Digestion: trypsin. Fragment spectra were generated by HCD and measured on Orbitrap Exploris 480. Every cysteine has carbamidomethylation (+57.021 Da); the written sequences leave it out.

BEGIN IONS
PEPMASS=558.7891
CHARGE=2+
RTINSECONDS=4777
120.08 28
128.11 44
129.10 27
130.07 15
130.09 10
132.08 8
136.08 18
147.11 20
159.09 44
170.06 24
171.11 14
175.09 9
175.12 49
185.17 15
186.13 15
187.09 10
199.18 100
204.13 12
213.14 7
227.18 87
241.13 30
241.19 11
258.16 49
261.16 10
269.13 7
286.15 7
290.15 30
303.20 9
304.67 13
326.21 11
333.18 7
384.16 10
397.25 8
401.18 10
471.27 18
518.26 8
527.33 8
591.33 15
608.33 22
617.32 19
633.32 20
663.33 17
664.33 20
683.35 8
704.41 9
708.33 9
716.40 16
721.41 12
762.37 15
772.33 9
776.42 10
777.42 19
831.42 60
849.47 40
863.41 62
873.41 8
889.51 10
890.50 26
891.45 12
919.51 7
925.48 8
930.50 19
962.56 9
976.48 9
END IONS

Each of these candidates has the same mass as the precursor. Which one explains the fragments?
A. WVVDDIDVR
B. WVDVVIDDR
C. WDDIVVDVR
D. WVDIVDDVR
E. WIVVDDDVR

Choice B, WVDVVIDDR.

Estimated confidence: confident
Peak labels: 159.09 [immonium W], 175.12 [y1], 258.16 [a2], 286.15 [b2], 290.15 [y2], 401.18 [b3], 518.26 [y4], 617.32 [y5], 716.40 [y6], 831.42 [y7], 930.50 [y8]